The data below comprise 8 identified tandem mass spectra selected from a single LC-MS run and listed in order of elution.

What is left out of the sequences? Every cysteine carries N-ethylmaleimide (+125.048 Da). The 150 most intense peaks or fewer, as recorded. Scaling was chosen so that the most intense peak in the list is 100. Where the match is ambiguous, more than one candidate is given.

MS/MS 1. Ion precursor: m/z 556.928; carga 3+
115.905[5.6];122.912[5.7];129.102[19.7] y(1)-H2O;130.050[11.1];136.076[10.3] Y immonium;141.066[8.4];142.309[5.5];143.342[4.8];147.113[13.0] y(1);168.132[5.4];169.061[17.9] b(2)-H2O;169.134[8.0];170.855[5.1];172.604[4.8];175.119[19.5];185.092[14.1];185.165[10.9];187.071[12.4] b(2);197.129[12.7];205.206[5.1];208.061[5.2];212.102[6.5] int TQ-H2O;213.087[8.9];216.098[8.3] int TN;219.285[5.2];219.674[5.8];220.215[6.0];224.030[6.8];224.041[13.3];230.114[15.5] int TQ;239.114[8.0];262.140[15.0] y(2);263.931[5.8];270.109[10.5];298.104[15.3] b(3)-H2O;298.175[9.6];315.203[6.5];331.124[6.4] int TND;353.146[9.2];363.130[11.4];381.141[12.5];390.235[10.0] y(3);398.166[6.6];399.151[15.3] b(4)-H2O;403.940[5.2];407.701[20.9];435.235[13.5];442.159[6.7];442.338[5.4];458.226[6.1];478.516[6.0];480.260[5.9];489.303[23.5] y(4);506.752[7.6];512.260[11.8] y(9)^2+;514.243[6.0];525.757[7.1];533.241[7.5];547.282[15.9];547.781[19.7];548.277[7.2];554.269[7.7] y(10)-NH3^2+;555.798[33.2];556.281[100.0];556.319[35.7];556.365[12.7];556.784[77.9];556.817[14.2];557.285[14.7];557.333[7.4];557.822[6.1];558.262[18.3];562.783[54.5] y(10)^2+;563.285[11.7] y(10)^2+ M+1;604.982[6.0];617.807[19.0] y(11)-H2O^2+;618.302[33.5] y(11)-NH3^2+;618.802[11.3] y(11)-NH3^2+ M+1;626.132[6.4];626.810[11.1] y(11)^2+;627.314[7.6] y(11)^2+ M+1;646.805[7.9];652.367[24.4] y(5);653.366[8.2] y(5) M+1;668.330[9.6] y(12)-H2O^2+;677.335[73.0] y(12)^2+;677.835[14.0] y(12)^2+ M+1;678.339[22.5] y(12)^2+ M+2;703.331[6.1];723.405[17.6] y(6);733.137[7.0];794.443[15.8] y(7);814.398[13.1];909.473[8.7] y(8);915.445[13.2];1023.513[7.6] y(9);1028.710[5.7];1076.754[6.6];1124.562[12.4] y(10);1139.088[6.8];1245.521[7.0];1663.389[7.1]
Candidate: EGETQTNDAAYVKDK (firm)

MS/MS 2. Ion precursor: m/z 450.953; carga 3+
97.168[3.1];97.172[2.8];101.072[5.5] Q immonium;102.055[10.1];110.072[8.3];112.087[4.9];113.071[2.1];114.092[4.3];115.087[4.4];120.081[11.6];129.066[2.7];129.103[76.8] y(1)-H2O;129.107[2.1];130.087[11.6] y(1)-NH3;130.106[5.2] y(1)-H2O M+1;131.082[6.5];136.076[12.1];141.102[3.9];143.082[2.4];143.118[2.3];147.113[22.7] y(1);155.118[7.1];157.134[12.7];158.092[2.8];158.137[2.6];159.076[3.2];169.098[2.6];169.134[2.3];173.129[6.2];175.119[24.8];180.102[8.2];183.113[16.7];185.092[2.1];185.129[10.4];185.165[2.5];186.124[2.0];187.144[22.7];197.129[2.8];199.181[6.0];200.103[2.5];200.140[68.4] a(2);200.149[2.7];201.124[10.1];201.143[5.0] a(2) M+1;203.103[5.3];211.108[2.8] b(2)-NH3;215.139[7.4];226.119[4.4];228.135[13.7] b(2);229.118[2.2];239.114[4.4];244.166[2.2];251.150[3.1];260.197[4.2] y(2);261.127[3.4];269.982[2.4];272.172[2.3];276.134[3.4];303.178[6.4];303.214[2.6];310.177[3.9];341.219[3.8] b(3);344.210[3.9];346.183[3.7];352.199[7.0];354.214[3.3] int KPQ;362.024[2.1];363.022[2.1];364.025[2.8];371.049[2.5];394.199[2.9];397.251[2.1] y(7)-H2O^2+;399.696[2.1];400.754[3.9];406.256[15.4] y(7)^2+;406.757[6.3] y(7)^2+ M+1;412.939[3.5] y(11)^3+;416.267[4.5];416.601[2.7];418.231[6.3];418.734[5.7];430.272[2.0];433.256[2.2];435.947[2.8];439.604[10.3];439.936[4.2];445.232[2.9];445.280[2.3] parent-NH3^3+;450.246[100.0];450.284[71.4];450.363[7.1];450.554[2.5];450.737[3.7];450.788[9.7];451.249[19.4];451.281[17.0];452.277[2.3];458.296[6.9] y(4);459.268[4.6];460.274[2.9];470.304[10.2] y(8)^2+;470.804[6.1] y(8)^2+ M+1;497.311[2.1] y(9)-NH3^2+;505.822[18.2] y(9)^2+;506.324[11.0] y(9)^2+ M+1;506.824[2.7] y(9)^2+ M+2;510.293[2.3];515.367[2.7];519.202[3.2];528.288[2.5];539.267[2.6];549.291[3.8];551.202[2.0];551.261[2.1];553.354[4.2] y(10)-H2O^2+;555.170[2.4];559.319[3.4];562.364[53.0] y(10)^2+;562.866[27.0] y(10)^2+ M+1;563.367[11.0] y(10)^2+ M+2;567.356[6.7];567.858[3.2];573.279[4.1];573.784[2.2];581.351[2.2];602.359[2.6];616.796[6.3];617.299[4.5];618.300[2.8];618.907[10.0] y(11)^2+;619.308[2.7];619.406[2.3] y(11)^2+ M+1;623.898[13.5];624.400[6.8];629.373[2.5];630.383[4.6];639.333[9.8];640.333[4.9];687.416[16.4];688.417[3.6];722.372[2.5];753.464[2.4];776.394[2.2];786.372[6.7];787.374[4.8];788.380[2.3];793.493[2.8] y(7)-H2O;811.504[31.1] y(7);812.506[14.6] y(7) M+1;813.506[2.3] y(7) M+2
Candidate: NLLAKPQKPTIK (firm)

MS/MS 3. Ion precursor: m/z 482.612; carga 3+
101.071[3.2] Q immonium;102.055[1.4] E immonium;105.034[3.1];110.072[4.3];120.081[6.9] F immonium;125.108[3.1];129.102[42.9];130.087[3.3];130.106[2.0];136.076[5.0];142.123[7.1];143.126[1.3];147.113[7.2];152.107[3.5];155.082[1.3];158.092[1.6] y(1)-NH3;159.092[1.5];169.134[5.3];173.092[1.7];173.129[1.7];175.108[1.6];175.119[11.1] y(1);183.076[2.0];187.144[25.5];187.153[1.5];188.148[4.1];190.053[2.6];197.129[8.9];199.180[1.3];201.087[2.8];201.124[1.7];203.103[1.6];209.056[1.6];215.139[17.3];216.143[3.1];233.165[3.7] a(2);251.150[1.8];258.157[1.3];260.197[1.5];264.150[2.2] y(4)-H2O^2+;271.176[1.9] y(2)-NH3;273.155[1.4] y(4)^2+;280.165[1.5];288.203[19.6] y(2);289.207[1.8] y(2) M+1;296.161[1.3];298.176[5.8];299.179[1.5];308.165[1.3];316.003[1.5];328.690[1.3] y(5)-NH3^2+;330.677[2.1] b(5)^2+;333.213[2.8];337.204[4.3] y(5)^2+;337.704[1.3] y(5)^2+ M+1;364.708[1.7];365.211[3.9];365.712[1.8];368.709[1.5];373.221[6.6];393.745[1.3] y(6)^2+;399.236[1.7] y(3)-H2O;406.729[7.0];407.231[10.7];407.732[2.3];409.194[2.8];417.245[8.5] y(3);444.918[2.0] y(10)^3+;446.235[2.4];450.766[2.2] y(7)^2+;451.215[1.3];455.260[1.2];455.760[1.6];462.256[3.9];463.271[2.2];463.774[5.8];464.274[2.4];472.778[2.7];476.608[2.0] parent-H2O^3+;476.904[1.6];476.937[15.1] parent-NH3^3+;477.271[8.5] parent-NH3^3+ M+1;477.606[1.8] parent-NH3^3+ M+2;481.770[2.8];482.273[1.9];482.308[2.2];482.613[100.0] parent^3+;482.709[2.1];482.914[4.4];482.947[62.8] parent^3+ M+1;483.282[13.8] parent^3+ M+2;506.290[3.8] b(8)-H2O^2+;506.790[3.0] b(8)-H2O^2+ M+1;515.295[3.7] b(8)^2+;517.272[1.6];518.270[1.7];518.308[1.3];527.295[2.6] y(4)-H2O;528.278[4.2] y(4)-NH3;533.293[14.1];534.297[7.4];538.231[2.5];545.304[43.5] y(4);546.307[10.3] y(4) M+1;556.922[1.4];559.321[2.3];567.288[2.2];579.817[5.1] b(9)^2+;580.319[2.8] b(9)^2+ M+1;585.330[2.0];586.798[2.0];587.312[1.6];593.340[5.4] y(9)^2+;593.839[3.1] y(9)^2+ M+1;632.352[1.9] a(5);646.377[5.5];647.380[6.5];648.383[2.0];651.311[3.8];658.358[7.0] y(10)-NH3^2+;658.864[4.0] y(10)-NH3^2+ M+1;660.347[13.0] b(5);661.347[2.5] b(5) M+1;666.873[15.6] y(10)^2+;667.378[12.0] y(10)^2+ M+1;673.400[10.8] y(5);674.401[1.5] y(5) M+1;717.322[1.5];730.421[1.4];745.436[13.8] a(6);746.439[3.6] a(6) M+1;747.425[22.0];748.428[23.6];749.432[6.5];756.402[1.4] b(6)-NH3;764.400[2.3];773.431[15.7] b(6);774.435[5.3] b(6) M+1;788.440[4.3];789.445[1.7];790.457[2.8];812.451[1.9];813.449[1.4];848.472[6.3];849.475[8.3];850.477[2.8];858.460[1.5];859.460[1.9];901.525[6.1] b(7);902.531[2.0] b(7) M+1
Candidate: IFRENLKQEIR (firm)
Probable co-eluting peptide: LTTIAESVK (2+, m/z 481.28): 147.113 = y(1), 215.139 = b(2), 333.213 = y(3), 462.256 = y(4), 533.293 = y(5), 646.377 = y(6), 747.425 = y(7), 848.472 = y(8)

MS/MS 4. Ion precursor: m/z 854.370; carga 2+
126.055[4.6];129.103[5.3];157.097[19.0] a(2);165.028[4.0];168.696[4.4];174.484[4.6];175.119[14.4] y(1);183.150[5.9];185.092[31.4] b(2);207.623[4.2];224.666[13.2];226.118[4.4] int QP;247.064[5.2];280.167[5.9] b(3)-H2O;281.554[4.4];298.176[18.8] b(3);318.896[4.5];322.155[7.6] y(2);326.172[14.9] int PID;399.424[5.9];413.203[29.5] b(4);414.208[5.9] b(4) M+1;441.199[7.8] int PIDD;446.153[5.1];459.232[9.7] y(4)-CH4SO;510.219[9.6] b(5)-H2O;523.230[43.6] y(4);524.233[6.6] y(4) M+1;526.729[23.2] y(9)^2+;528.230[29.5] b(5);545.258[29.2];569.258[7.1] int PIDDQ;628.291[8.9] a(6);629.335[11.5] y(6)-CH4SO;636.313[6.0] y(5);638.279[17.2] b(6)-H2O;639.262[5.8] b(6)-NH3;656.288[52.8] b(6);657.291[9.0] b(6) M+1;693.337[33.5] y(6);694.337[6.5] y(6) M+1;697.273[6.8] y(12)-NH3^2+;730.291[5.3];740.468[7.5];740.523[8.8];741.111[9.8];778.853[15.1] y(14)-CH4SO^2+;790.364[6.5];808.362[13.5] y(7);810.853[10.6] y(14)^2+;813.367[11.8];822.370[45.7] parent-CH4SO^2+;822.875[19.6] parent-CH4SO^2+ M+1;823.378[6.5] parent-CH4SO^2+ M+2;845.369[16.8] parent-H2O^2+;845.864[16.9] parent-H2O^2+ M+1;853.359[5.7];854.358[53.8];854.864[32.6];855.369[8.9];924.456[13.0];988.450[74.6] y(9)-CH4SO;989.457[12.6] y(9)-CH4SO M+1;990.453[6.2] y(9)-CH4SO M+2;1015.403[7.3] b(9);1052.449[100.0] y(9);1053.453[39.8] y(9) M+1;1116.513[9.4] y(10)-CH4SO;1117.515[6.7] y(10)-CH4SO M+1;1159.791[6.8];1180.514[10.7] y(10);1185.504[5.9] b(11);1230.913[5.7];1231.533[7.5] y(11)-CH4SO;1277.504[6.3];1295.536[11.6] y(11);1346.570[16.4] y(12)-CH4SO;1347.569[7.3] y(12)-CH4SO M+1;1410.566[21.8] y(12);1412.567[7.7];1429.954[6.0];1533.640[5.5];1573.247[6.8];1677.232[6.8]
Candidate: SPIDDQPM(+15.99)DGISNM(+15.99)R (firm)

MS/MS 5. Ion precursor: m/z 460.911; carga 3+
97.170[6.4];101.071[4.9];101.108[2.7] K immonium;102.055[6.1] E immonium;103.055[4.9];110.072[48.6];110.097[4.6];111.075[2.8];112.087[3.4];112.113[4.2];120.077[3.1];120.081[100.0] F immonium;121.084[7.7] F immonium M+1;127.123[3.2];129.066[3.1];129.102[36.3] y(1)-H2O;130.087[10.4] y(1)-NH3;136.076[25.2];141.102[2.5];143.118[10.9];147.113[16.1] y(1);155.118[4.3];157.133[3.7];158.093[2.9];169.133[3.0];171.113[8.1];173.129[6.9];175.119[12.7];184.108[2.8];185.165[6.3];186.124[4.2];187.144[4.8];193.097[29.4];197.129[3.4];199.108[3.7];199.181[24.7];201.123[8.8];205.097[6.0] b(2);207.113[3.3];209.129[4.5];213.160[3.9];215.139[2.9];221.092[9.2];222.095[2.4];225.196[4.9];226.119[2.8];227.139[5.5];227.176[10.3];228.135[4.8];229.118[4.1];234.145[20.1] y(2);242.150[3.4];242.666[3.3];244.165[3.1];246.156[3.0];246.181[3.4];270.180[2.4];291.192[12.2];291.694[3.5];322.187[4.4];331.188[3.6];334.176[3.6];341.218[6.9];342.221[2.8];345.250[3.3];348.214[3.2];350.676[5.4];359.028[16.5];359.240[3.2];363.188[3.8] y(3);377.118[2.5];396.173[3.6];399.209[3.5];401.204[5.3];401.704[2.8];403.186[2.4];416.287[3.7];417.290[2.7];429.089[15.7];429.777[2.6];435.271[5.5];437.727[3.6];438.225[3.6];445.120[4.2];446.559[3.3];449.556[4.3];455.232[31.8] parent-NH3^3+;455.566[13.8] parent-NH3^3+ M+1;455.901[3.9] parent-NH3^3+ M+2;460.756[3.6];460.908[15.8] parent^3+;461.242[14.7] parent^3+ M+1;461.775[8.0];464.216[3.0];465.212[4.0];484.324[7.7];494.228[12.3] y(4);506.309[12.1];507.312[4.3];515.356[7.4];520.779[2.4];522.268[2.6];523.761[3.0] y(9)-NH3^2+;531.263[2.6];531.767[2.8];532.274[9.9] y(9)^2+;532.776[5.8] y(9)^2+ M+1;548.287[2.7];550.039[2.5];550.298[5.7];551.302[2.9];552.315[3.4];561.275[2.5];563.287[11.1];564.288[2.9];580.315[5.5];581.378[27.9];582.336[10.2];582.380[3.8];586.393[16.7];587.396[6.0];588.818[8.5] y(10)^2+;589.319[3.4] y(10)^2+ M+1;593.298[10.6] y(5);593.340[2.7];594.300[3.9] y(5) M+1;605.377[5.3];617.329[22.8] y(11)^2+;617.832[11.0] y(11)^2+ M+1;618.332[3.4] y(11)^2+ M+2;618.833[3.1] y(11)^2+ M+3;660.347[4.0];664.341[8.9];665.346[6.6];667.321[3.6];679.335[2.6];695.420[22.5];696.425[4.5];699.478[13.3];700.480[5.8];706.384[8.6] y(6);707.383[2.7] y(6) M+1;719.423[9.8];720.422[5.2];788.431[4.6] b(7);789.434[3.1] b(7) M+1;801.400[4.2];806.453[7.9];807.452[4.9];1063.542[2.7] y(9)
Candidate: FGINDKIVMESK (firm)

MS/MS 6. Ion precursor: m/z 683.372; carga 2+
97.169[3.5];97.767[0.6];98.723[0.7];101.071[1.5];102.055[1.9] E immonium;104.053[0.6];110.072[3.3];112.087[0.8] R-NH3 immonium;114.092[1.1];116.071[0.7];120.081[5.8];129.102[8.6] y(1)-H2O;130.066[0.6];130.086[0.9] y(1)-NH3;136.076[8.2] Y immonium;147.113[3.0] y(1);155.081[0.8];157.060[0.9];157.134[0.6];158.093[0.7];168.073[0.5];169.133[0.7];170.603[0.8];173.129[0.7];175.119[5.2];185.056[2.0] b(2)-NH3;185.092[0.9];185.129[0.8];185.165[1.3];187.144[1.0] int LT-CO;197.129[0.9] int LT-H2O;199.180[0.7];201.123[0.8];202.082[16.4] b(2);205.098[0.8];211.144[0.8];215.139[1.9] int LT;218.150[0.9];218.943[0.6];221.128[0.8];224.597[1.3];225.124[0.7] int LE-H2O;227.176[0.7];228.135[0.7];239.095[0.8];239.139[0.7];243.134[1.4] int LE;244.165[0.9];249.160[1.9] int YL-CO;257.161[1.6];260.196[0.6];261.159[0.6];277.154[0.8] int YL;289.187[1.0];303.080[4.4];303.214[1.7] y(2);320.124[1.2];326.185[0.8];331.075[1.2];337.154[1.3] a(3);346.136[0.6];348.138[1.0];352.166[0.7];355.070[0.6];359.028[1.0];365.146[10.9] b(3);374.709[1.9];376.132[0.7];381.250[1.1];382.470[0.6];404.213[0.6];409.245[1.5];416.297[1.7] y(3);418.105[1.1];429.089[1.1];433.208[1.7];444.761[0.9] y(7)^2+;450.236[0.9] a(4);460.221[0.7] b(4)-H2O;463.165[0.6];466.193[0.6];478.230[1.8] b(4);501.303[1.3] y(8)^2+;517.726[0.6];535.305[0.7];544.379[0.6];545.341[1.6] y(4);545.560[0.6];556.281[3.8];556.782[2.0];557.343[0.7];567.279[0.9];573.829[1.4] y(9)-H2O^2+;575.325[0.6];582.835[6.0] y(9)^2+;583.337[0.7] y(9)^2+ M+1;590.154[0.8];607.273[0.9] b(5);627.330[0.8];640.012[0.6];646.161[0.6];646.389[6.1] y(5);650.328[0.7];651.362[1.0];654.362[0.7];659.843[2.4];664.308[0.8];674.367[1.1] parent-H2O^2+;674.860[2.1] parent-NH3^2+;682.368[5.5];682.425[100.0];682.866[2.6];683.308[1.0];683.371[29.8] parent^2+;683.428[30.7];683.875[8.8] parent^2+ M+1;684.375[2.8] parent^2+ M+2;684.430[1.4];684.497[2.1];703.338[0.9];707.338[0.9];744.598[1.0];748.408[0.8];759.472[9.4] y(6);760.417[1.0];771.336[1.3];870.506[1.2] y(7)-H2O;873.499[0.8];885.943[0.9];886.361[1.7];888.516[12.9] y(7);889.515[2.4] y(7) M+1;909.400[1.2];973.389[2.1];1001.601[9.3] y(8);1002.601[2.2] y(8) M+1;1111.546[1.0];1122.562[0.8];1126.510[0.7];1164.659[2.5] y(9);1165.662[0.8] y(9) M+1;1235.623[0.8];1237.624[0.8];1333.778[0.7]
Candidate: SNYLELTELRK (firm)

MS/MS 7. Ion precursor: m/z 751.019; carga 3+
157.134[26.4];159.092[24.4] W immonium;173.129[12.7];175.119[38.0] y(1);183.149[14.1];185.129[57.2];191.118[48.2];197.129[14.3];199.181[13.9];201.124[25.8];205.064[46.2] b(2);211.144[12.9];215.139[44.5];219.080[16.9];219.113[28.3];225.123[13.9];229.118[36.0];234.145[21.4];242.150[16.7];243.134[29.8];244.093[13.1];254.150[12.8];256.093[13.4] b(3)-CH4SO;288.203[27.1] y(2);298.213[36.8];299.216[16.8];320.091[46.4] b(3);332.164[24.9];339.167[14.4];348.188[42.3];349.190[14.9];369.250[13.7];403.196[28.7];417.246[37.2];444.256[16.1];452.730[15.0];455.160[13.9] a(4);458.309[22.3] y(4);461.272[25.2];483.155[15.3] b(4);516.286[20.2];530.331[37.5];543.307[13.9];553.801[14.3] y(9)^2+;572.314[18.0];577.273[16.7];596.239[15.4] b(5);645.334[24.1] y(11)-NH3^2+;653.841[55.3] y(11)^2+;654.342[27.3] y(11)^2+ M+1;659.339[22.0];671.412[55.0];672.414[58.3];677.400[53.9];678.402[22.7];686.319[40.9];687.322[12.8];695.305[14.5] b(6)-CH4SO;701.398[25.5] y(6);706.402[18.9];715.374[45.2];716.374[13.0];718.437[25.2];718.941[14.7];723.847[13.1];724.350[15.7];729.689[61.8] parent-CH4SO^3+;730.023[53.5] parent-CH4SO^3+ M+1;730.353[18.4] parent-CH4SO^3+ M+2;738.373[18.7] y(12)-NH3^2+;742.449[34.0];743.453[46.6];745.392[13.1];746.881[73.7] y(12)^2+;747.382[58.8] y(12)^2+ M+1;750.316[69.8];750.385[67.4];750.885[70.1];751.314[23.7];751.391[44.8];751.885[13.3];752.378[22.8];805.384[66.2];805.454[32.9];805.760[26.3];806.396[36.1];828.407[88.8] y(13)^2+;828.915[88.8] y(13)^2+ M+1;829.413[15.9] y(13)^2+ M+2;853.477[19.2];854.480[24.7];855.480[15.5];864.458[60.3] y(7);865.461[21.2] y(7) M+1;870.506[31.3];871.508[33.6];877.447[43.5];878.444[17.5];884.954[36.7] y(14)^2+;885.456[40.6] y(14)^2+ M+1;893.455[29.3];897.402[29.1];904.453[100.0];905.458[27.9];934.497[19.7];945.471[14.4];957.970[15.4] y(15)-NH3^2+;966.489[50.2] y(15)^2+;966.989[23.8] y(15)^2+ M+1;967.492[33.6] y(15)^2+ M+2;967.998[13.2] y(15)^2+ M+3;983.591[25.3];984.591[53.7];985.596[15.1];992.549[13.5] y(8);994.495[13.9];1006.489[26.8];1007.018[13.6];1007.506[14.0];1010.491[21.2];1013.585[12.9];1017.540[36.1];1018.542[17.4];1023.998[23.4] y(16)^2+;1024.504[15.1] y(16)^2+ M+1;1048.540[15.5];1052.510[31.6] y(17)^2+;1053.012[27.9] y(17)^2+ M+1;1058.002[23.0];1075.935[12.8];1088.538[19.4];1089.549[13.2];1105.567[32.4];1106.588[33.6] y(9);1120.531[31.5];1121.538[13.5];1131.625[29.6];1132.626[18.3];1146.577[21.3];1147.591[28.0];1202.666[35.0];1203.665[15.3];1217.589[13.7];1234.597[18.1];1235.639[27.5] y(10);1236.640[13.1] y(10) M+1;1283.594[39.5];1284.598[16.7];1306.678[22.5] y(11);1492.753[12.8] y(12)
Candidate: M(+15.99)GDYLYWAENKYNEGIIR (firm)

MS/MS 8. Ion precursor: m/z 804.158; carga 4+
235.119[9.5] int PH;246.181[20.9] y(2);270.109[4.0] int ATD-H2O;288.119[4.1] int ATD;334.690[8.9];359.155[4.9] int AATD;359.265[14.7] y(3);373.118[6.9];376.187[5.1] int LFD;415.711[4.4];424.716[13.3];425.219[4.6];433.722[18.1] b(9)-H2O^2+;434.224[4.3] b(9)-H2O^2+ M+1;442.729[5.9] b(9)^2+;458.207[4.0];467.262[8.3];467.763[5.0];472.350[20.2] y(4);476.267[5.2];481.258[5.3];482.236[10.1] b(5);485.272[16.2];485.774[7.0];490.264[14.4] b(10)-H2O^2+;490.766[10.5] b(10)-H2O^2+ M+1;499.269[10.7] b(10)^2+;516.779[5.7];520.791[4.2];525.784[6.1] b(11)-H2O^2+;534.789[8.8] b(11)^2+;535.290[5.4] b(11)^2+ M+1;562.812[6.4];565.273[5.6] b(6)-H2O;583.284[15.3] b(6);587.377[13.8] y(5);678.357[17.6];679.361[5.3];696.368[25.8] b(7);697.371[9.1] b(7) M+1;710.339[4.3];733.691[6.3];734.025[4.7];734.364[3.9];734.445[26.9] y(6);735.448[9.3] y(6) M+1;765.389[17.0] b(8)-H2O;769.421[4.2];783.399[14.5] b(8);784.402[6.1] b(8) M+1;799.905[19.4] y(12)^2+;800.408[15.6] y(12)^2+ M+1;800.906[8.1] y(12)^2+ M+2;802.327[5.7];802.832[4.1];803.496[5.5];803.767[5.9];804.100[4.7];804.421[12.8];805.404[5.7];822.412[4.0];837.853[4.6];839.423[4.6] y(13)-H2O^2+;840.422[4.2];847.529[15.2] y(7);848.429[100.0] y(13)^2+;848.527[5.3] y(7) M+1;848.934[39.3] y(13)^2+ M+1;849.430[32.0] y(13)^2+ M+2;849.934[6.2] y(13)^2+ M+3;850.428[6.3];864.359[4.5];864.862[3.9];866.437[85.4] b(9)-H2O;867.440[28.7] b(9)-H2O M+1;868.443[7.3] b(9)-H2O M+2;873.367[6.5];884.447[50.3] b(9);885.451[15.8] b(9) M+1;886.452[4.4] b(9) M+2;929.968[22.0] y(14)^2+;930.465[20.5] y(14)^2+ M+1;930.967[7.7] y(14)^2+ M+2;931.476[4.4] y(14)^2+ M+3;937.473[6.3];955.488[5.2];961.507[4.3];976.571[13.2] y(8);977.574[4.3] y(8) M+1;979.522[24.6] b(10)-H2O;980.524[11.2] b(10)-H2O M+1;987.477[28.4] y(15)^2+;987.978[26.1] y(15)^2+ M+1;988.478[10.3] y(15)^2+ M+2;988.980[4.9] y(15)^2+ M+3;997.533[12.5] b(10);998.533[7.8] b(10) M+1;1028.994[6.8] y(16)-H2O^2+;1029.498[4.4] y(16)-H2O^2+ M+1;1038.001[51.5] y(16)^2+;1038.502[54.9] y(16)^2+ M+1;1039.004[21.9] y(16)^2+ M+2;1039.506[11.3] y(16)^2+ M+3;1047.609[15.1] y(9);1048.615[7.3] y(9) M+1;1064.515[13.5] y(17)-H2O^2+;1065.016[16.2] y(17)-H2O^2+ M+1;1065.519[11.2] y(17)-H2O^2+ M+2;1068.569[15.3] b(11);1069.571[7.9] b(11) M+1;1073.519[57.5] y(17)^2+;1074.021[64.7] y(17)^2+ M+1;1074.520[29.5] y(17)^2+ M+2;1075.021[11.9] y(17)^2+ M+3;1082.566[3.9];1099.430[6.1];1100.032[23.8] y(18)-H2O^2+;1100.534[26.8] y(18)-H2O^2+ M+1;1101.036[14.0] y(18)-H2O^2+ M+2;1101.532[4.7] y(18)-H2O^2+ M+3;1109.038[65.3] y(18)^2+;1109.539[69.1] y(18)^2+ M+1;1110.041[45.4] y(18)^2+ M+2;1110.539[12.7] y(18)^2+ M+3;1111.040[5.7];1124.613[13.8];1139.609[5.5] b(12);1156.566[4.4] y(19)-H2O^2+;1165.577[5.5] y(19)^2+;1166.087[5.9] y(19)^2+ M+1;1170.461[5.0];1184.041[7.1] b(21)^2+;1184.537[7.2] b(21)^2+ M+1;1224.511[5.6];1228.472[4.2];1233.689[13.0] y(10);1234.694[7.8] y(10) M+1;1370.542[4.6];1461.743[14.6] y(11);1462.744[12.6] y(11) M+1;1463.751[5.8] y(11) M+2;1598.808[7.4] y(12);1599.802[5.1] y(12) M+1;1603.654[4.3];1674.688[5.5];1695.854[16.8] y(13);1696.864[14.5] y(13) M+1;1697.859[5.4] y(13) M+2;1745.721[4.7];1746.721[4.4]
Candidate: SSVAHTISTIAATDYPHCWAELFDIIVK (good)

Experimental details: Sample species: Drosophila melanogaster. Proteins were digested with trypsin. Data were collected with HCD fragmentation on Q Exactive Plus.